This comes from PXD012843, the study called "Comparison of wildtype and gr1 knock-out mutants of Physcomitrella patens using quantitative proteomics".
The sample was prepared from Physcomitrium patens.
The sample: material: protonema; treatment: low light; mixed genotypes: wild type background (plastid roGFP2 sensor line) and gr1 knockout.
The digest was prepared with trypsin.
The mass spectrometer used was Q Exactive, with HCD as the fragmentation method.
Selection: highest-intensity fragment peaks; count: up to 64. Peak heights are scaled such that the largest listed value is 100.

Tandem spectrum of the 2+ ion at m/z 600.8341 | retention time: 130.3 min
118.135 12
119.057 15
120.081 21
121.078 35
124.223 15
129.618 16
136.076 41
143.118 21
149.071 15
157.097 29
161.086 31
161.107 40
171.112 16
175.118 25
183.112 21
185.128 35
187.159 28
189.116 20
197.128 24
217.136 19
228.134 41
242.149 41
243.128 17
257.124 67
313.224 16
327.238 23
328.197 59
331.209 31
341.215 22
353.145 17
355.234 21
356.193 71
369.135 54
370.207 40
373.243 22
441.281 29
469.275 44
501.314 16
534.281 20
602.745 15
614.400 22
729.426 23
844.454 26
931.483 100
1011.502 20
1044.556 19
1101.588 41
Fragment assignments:
| m/z | ion |
|---|---|
| 157.10 | b2 |
| 175.12 | y1 |
| 228.13 | int(AVG) |
| 331.21 | y3 |
| 341.22 | int(LAVG) |
| 501.31 | y5 |
| 614.40 | y6 |
| 729.43 | y7 |
| 844.45 | y8 |
| 931.48 | y9 |
| 1044.56 | y10 |
| 1101.59 | y11 |
Peptide call: VGLSDDLAVGVR (99%)
Formula: C51H89N15O18
Calculated monoisotopic mass: 1199.6510 Da
Precursor mass error: +2.2 ppm
Share of listed intensity explained: 28%
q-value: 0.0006
Protein: MHD domain-containing protein (LOC112286228, A9SLC0)
Location: 227-238
Observed mass: 1199.654 Da